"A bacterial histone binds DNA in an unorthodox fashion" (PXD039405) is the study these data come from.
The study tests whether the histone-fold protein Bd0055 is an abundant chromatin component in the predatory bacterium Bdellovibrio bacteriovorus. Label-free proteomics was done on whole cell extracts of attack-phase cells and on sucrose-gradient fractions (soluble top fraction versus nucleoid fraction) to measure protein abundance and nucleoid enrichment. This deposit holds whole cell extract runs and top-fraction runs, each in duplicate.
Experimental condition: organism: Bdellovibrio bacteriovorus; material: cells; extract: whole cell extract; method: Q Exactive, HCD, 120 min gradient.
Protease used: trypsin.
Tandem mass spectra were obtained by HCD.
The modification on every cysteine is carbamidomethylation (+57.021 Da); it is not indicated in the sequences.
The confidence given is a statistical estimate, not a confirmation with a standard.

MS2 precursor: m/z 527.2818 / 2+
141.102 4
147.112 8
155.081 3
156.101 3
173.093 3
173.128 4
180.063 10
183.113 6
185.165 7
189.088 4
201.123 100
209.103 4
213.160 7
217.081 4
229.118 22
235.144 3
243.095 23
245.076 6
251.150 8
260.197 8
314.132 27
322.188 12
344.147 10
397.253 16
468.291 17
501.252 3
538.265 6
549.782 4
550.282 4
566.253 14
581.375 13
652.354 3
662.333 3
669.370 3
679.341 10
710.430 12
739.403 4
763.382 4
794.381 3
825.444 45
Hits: {"DLDEIAHLK": "firm"}
Chemical formula: C46H76N12O16 | Share of listed intensity explained: 64% | Backbone bonds with an ion: 7 of 8 | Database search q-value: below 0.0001 | Order taken from the database: D1-L2
Peak identities: y1+ 147.112; a2+ 201.123; int. AH 209.103; int. DE-CO 217.081; b2+ 229.118; int. DE 245.076; int. HL 251.150; y2+ 260.197; int. IAH 322.188; b3+ 344.147; y3+ 397.253; y4+ 468.291; y5+ 581.375; y6+ 710.430; b7+ 794.381; y7+ 825.444